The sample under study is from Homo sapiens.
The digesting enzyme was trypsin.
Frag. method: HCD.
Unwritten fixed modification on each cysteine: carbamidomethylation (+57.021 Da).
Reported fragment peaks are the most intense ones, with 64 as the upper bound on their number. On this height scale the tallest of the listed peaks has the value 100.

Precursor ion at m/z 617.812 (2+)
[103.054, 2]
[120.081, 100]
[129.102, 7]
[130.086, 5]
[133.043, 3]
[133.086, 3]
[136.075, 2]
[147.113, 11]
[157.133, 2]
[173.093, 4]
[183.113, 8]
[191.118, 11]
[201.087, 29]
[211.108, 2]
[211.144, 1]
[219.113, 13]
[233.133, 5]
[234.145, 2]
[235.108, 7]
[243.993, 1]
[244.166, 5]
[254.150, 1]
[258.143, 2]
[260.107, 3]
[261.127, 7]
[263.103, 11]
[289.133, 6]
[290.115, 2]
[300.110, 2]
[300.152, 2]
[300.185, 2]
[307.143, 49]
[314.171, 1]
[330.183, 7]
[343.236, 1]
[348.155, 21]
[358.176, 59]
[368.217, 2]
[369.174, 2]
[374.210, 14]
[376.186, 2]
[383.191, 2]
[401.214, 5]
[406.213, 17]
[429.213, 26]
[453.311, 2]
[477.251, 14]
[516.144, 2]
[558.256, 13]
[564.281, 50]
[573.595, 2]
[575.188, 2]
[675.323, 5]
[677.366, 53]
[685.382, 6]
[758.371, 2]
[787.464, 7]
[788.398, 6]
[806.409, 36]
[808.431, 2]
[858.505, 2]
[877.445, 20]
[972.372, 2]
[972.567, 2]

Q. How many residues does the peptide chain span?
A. 11 residues.

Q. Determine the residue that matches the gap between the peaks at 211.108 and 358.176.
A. The spacing of 147.068 matches phenylalanine (F), whose residue mass is 147.068.

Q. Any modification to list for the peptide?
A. Yes. On the peptide: cyclisation to pyroglutamate on the N-terminus.

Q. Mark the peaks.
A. 120.081 is immonium F | 129.102 is y1-H2O+ | 130.086 is y1-NH3+ | 133.043 is immonium C(cam) | 147.113 is y1+ | 173.093 is int(AE-CO) | 183.113 is a2+ | 191.118 is int(FA-CO) | 201.087 is int(AE) | 211.108 is b2+ | 219.113 is int(FA) | 258.143 is int(SAV) | 260.107 is int(VC) | 289.133 is y2-H2O+ | 290.115 is y2-NH3+ | 307.143 is y2+ | 314.171 is int(AEL) | 330.183 is a3+ | 348.155 is int(FAE) | 358.176 is b3+ | 406.213 is y3+ | 429.213 is b4+ | 477.251 is y4+ | 558.256 is b5+ | 564.281 is y5+ | 677.366 is y6+ | 758.371 is b7+ | 788.398 is y7-H2O+ | 806.409 is y7+ | 877.445 is y8+

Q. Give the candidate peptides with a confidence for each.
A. {"(pyro)-QVFAELSAVCK": "near certain"}

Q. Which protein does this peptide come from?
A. Peroxisomal bifunctional enzyme (EHHADH, Q08426), residues 391 to 401.

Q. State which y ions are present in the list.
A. y1, y2, y3, y4, y5, y6, y7 and y8.